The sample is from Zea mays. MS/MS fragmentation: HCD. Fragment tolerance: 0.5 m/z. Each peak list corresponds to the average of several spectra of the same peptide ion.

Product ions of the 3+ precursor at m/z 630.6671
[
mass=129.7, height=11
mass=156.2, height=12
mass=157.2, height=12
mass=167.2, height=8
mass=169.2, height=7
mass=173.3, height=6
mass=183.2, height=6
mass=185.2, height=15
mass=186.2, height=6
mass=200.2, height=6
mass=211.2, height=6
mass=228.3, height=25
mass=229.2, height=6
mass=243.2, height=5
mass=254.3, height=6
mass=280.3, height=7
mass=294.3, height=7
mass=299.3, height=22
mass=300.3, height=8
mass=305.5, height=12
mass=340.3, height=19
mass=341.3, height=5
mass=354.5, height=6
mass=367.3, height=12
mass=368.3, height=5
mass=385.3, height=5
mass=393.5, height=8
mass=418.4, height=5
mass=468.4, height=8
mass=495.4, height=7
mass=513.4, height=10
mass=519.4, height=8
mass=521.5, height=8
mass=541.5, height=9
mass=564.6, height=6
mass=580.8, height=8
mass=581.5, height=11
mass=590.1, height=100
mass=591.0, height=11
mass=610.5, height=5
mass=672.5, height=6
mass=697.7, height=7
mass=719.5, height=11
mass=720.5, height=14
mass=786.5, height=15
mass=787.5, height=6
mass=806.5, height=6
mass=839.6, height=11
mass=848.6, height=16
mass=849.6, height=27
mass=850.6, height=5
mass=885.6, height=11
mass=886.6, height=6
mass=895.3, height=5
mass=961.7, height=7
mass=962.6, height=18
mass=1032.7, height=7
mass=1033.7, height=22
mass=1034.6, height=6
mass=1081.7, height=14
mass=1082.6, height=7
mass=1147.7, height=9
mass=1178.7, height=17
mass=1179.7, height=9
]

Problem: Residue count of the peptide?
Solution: Number of residues: 20.

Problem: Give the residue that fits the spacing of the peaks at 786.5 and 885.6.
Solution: A difference of 99.1 is observed; it matches valine (V), residue mass 99.1.

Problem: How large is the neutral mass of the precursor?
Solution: Taking the proton mass 1.00728 off the m/z and then multiplying by 3 gives 1888.979 Da.

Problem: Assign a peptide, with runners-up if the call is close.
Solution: GAAPSISGAPPVVNGFKPSH
Probability: 99%

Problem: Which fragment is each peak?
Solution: y1 = 156.2; y2 = 243.2; y3 = 340.3; y4 = 468.4; y6 = 672.5; y7 = 786.5; y8 = 885.6; y10 = 1081.7; y10²⁺ = 541.5; y11 = 1178.7; y11²⁺ = 590.1; y14²⁺ = 697.7; b3 = 200.2; y7 iso1 = 787.5; y8 iso1 = 886.6; y10 iso1 = 1082.6; y11 iso1 = 1179.7